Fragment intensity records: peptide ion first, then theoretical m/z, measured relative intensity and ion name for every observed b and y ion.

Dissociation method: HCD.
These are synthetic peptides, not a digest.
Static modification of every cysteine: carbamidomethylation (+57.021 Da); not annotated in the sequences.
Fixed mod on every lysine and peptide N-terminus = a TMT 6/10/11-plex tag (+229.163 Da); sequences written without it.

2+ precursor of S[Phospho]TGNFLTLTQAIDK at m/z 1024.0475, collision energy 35
376.276: 1000 y1 / 397.169: 120 b1 / 491.303: 270 y2 / 498.216: 10 b2 / 555.238: 30 b3 / 604.387: 160 y3 / 669.281: 110 b4 / 675.424: 200 y4 /
803.482: 150 y5 / 816.349: 90 b5 / 904.530: 270 y6 / 929.433: 70 b6 / 1017.614: 170 y7 / 1118.662: 210 y8 / 1231.746: 110 y9 / 1378.814: 50 y10 /
1492.857: 20 y11 / 1549.879: 30 y12 / 1650.926: 30 y13

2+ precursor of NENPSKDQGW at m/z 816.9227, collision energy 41
205.097: 30 y1 / 262.119: 20 y2 / 344.213: 610 b1 / 473.256: 780 b2 / 564.824: 90 b6^2 / 587.299: 1000 b3 / 622.338: 650 b7^2 / 684.351: 140 b4 /
686.367: 130 b8^2 / 714.878: 70 b9^2 / 771.383: 240 b5 / 862.462: 170 y5 / 949.494: 110 y6 / 1046.547: 630 y7 / 1160.590: 120 y8 / 1289.632: 110 y9

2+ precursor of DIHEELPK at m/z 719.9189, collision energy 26
345.197: 450 b1 / 458.281: 380 b2 / 473.328: 1000 y2 / 547.824: 90 y7^2 / 586.413: 300 y3 / 595.340: 340 b3 / 715.455: 340 y4 / 724.383: 320 b4 /
844.498: 260 y5 / 853.425: 410 b5 / 966.509: 860 b6 / 981.557: 470 y6 / 1094.641: 280 y7

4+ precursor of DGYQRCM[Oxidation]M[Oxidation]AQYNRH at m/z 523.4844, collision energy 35
156.077: 330 y1 / 156.593: 10 y2^2 / 213.614: 30 y3^2 / 295.146: 160 y4^2 / 312.178: 80 y2 / 345.197: 120 b1 / 359.175: 30 y5^2 / 394.694: 50 y6^2 /
402.219: 360 b2 / 425.224: 240 b5^2 / 426.221: 490 y3 / 505.240: 930 b6^2 / 565.282: 170 b3 / 578.758: 920 b7^2 / 589.284: 1000 y4 / 645.954: 40 b13^3 /
652.275: 320 b8^2 / 687.794: 230 b9^2 / 693.341: 20 b4 / 699.795: 20 y10^2 / 717.343: 330 y5 / 751.823: 60 b10^2 / 788.380: 70 y6

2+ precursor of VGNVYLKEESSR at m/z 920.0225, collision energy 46
175.119: 650 y1 / 262.151: 170 y2 / 329.239: 510 b1 / 349.183: 460 y3 / 386.260: 560 b2 / 478.226: 290 y4 / 500.303: 1000 b3 / 599.371: 650 b4 /
607.268: 140 y5 / 762.435: 620 b5 / 875.519: 240 b6 / 964.526: 70 y6 / 1077.610: 150 y7 / 1240.673: 150 y8 / 1453.785: 60 y10 / 1510.806: 110 y11

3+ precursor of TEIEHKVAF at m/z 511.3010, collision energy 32
166.086: 102 y1 / 237.123: 41 y2 / 331.218: 20 b1 / 415.758: 102 y5^2 / 420.227: 918 b5^2 / 460.260: 306 b2 / 573.345: 286 b3 / 598.856: 367 b6^2 /
601.343: 20 y8^2 / 648.390: 61 b7^2 / 683.908: 41 b8^2 / 693.450: 265 y4 / 702.387: 1000 b4 / 830.509: 82 y5 / 839.446: 20 b5

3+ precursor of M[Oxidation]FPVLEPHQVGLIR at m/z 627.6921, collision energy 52
175.119: 540 y1 / 288.203: 90 y2 / 377.206: 620 b1 / 401.287: 30 y3 / 411.751: 60 y7^2 / 458.309: 200 y4 / 460.277: 1000 y8^2 / 524.274: 580 b2 /
557.377: 190 y5 / 621.327: 40 b3 / 685.436: 250 y6 / 720.395: 110 b4 / 822.494: 70 y7 / 833.479: 20 b5 / 919.547: 80 y8 / 962.522: 10 b6

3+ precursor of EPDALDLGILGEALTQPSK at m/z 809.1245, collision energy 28
280.684: 30 y3^2 / 376.276: 70 y1 / 463.308: 20 y2 / 560.361: 1000 y3 / 688.419: 120 y4 / 755.414: 40 b5 / 789.467: 200 y5 / 870.441: 110 b6 /
902.551: 80 y6 / 973.588: 30 y7 / 983.525: 50 b7 / 1040.546: 200 b8 / 1153.630: 210 b9 / 1159.652: 80 y9 / 1266.714: 90 b10

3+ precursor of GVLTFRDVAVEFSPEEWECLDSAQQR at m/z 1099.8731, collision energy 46
175.119: 660 y1 / 287.192: 450 b1 / 303.178: 100 y2 / 386.260: 590 b2 / 431.236: 80 y3 / 452.284: 130 b6^2 / 499.344: 520 b3 / 502.273: 170 y4 /
509.798: 390 b7^2 / 559.332: 120 b8^2 / 589.305: 1000 y5 / 594.851: 130 b9^2 / 600.392: 460 b4 / 644.385: 110 b10^2 / 704.332: 110 y6 / 708.906: 190 b11^2 /
747.460: 190 b5 / 782.440: 70 b12^2 / 825.956: 60 b13^2 / 939.004: 90 b15^2 / 977.447: 70 y8 / 1018.588: 80 b7 / 1188.694: 60 b9

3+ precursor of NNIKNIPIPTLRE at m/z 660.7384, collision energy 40
148.060: 20 y1 / 304.162: 40 y2 / 344.213: 110 b1 / 417.246: 40 y3 / 458.256: 170 b2 / 464.803: 240 b4^2 / 518.293: 20 y4 / 521.824: 1000 b5^2 /
571.340: 100 b3 / 578.366: 690 b6^2 / 615.346: 300 y5 / 626.893: 80 b7^2 / 683.435: 240 b8^2 / 705.438: 50 y10^2 / 728.430: 40 y6 / 761.980: 20 y11^2 /
782.485: 30 b10^2 / 819.001: 30 y12^2 / 825.483: 600 y7 / 839.027: 40 b11^2 / 938.567: 50 y8 / 1042.641: 40 b5 / 1052.610: 60 y9 / 1155.725: 10 b6

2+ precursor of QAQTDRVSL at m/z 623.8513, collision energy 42
132.102: 170 y1 / 219.134: 390 y2 / 318.202: 20 y3 / 358.229: 930 b1 / 429.266: 670 b2 / 465.254: 840 b6^2 / 474.303: 1000 y4 / 557.324: 720 b3 /
558.304: 290 b8^2 / 589.330: 70 y5 / 658.372: 240 b4 / 690.378: 120 y6 / 773.399: 670 b5 / 818.437: 100 y7 / 889.474: 400 y8